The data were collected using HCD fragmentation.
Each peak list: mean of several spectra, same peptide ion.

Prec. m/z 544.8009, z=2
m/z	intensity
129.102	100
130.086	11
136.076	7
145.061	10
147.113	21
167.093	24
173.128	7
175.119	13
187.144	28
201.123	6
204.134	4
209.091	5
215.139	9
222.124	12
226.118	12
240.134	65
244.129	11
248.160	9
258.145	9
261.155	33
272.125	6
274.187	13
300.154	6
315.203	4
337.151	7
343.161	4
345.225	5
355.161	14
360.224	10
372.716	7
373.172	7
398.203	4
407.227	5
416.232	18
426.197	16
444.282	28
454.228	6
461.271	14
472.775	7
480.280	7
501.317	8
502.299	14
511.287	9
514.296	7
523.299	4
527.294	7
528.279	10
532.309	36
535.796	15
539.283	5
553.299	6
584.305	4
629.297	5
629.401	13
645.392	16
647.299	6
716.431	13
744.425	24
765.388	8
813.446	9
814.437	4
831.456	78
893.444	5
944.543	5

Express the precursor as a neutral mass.
The calculation (m/z − 1.00728) × 2 returns 1087.587 Da.

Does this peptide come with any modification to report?
No modification to report.

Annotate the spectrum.
147.11: y1; 261.16: y2; 360.22: y3; 461.27: y4; 532.31: y5; 645.39: y6; 716.43: y7; 831.46: y8; 416.23: y8++; 480.28: y9++; 258.15: b2; 373.17: b3; 129.10: y1-H2O; 130.09: y1-NH3; 244.13: y2-NH3; 514.30: y5-H2O; 813.45: y8-H2O; 814.44: y8-NH3; 407.23: y8-H2O++; 240.13: b2-H2O; 355.16: b3-H2O; 426.20: b4-H2O; 539.28: b5-H2O; 535.80: parent-H2O++; 173.13: int(TV-CO); 201.12: int(TV); 300.15: int(DAI)

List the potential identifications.
EKDAIATVNK
Estimated confidence: 99%
Other candidates: none close

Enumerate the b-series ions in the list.
b2 and b3.

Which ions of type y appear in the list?
y1, y2, y3, y4, y5, y6, y7, y8 and y9.

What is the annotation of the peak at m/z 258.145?
m/z 258.145 is b2: the first 2 residues (EK), charge 1+.